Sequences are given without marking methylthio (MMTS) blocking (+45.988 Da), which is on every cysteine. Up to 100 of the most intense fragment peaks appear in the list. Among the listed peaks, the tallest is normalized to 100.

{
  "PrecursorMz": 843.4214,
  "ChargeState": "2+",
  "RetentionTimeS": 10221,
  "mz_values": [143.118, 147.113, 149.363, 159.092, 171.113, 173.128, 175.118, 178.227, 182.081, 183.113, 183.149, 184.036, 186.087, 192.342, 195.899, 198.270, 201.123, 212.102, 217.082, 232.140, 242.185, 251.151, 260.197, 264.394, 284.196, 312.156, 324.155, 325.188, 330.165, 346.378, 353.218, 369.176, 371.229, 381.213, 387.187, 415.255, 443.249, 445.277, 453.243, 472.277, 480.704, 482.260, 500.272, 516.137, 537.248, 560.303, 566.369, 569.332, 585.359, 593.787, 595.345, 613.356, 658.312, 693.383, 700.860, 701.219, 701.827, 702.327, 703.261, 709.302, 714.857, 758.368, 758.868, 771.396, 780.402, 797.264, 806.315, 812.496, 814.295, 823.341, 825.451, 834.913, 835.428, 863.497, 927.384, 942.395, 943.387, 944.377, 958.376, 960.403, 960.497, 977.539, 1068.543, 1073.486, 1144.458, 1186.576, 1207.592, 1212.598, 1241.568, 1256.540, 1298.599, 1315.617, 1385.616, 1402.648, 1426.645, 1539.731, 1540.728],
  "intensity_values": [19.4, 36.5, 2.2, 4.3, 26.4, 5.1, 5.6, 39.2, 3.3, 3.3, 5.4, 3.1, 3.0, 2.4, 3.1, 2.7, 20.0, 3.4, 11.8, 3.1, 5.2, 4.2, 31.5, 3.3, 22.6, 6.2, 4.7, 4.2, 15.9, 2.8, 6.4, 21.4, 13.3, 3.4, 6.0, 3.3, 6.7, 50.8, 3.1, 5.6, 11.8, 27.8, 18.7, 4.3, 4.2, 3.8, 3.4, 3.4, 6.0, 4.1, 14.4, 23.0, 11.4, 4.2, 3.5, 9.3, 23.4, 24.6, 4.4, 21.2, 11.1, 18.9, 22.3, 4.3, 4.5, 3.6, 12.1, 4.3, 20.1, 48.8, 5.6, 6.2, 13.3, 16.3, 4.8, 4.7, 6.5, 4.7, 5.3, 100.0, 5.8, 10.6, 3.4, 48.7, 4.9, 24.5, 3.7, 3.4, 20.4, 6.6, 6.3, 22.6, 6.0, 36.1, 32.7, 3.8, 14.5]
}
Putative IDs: {"GLLSELLHNCDGQLK": "firm"}
Modified residues: only the fixed ones
Calculated monoisotopic mass: 1684.8277 Da
Source protein: Replication factor C subunit 3 (Rfc3, Q8R323)
Protein positions: 294-308
Residues the ladder does not order: G1-L2
Fragment matches: [(960.40, "y8"), (445.28, "y4"), (823.34, "y7"), (1073.49, "y9"), (147.11, "y1"), (1402.65, "y12"), (1426.65, "b13"), (260.20, "y2"), (482.26, "b5-H2O"), (171.11, "b2"), (702.33, "y12²⁺ M+1"), (1186.58, "y10"), (701.83, "y12²⁺"), (613.36, "b6"), (284.20, "b3"), (1315.62, "y11"), (758.87, "y13²⁺ M+1"), (709.30, "y6"), (1241.57, "b11"), (201.12, "internal LS"), (143.12, "a2"), (758.37, "y13²⁺"), (500.27, "b5"), (863.50, "b8"), (330.17, "internal LSE"), (595.35, "b6-H2O"), (371.23, "b4"), (806.32, "y7-NH3"), (217.08, "internal SE"), (480.70, "y8²⁺"), (658.31, "y11²⁺"), (977.54, "b9"), (443.25, "internal LLSE"), (353.22, "b4-H2O"), (1298.60, "b12"), (312.16, "internal LSE-H2O"), (834.91, "p-NH3²⁺"), (1385.62, "y12-NH3"), (585.36, "a6"), (472.28, "a5"), (242.19, "y2-H2O"), (173.13, "internal LS-CO"), (942.40, "y8-H2O"), (516.14, "internal HNCD"), (251.15, "internal LH"), (537.25, "y9²⁺"), (593.79, "y10²⁺"), (1539.73, "b14"), (560.30, "y5"), (183.11, "internal LS-H2O"), (186.09, "internal GQ")]

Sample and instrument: Source organism: Mus musculus. The sample: strain: TSGFP trophoblast stem cell line; material: trophoblast stem cells; genotype: Tbl1x-3xFlag overexpression; treatment: PD0325901; dose: 3 µM; extract: anti-FLAG co-immunoprecipitation of nuclear extract, on-bead digest; method: Orbitrap Fusion Lumos. The digest was prepared with trypsin. Fragmented by HCD.